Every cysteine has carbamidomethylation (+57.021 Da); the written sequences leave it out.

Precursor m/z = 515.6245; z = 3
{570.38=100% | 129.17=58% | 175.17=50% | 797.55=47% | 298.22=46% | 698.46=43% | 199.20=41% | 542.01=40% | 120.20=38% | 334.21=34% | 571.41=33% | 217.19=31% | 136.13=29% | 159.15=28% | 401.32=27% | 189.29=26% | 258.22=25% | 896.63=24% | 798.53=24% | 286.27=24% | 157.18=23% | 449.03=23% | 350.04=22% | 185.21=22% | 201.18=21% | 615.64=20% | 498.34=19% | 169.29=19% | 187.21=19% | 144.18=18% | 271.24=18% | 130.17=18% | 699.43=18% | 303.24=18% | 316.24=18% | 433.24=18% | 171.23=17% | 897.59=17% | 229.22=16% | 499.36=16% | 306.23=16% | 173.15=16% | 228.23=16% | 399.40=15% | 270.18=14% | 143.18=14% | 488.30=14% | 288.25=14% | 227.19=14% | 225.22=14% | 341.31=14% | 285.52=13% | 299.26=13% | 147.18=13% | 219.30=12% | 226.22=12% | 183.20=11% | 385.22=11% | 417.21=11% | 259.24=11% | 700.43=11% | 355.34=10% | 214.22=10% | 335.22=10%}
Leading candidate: DTVFWVVKPQIGR
Chance of being right: 99%
Modifications: none
Theoretical neutral mass: 1543.8511 Da
Precursor mass error: +0.4 ppm
Bond coverage: 9 of 12
Organism: Escherichia coli
Observed mass: 1543.852 Da
Order not shown by the fragments: D1-T2, P9-Q10, I11-G12
Identified fragments:
{570.38=100% y(5) | 129.17=58% unassigned | 175.17=50% y(1) | 797.55=47% y(7) | 298.22=46% b(3)-H2O | 698.46=43% y(6) | 199.20=41% b(2)-H2O | 542.01=40% y(9)++ | 120.20=38% imm. F | 334.21=34% unassigned | 571.41=33% y(5) isotope | 217.19=31% b(2) | 136.13=29% unassigned | 159.15=28% imm. W | 401.32=27% unassigned | 189.29=26% unassigned | 258.22=25% unassigned | 896.63=24% y(8) | 798.53=24% y(7) isotope | 286.27=24% unassigned | 157.18=23% y(1)-H2O | 449.03=23% y(8)++ | 350.04=22% y(6)++ | 185.21=22% unassigned | 201.18=21% unassigned | 615.64=20% y(10)++ | 498.34=19% unassigned | 169.29=19% unassigned | 187.21=19% unassigned | 144.18=18% unassigned | 271.24=18% unassigned | 130.17=18% unassigned | 699.43=18% y(6) isotope | 303.24=18% unassigned | 316.24=18% b(3) | 433.24=18% unassigned | 171.23=17% unassigned | 897.59=17% y(8) isotope | 229.22=16% unassigned | 499.36=16% unassigned | 306.23=16% unassigned | 173.15=16% y(3)++ | 228.23=16% unassigned | 399.40=15% y(7)++ | 270.18=14% unassigned | 143.18=14% unassigned | 488.30=14% b(8)++ | 288.25=14% a(3) | 227.19=14% unassigned | 225.22=14% unassigned | 341.31=14% unassigned | 285.52=13% unassigned | 299.26=13% unassigned | 147.18=13% unassigned | 219.30=12% unassigned | 226.22=12% unassigned | 183.20=11% unassigned | 385.22=11% unassigned | 417.21=11% unassigned | 259.24=11% unassigned | 700.43=11% unassigned | 355.34=10% unassigned | 214.22=10% y(2)-H2O | 335.22=10% unassigned}

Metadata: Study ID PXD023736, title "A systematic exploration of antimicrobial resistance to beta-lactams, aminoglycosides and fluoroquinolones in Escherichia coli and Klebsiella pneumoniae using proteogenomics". The origin of the sample is Escherichia coli. Recorded for this sample: material: cell pellet; medium: Mueller-Hinton II broth; time: overnight culture. Digestion: trypsin. Note that the data were acquired on Orbitrap Fusion Lumos with HCD fragmentation. MS2 resolution: low (0.5 m/z tolerance).